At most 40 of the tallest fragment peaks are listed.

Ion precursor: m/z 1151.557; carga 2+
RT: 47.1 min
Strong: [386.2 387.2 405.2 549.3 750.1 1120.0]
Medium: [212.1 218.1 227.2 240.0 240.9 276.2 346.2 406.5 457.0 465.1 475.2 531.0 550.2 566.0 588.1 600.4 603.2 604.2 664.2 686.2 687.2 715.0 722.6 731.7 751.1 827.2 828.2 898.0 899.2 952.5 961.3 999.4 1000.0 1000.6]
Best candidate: M(+15.99)KESEEPIVMLTAYDYPAAK
Probability: 99%
Elemental formula: C102H160N22O34S2 | Share of listed intensity explained: 51% | Bond coverage: 9 of 19 | Protein match: 3-methyl-2-oxobutanoate hydroxymethyltransferase (panB, P52996) | Protein positions: 10-29 | Taxon: Bacillus subtilis | Neutral mass: 2301.099 Da | Residues whose order the peaks leave open: M1-K2, S4-E6, P7-L11, T12-A13, P17-A18, A19-K20
Fragment matches: 218.1 [y2+], 386.2 [y4+], 549.3 [y5+], 664.2 [y6+], 827.2 [y7+], 999.4 [y9+], 276.2 [b2+], 405.2 [b3+], 750.1 [b6+], 475.2 [b4-NH3+], 603.2 [b5-H2O+], 604.2 [b5-NH3+], 550.2 [y5+ 13C], 751.1 [b6+ 13C]

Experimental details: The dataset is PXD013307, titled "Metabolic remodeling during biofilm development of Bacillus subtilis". Sample organism: Bacillus subtilis subsp. subtilis NCIB 3610 = ATCC 6051 = DSM 10. The proteins were cleaved with trypsin. Tandem mass spectra were obtained by HCD. Low-resolution MS/MS; allow 0.5 m/z on fragment masses.